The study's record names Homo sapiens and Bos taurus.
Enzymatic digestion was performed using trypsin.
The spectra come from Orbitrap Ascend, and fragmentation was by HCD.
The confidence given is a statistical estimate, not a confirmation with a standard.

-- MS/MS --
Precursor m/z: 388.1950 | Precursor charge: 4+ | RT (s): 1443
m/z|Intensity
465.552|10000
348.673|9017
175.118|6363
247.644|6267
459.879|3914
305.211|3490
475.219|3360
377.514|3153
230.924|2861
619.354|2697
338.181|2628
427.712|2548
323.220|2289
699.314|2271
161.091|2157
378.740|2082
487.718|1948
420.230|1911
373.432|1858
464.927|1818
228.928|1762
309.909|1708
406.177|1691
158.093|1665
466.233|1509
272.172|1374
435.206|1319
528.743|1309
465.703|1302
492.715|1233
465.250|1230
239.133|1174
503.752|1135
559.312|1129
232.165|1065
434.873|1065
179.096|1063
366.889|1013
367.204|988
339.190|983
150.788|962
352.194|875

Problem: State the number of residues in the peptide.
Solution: Length: 9 residues.

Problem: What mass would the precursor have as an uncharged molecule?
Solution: 1548.751 Da, calculated as (m/z − 1.00728) × 4.

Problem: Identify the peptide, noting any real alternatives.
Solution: {"[TMTpro]-DRYDSDRYR": "secure"}

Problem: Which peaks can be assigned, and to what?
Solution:
y1-NH3: 158.093
y1: 175.118
y3-NH3^2: 239.133
y3^2: 247.644
intact tag: 305.211
y2: 338.181
y5^2: 348.673
y8^3: 377.514
y7^2: 487.718
b6^2: 528.743
b2-NH3: 559.312

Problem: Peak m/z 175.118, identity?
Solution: Assignment for m/z 175.118: y1, i.e. the last residue (R), charge 1+.